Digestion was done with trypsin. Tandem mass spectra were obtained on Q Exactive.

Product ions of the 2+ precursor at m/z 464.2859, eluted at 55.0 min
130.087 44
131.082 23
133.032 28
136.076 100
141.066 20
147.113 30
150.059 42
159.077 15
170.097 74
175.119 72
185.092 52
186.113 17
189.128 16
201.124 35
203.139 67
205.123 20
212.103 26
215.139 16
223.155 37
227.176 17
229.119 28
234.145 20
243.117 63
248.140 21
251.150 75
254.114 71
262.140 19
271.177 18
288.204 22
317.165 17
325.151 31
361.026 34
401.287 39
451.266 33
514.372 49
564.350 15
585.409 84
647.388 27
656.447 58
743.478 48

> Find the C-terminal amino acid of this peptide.
It is arginine (R).

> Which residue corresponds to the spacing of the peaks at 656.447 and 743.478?
Delta = 87.031; match: serine (S) (residue mass 87.032).

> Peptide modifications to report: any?
Yes, specifically acetylation on the N-terminus.

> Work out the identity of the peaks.
175.12 [y1], 288.20 [y2], 401.29 [y3], 514.37 [y4], 585.41 [y5], 656.45 [y6], 743.48 [y7], 185.09 [b2], 271.18 [y2-NH3], 254.11 [b3-H2O], 325.15 [b4-H2O]

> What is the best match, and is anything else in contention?
[+42.0106]-AASAALILR [highly likely, 90%]; alternatively [+42.0106]-AASAALLLR [less likely, 5%]
Mass alone cannot separate the I and L versions.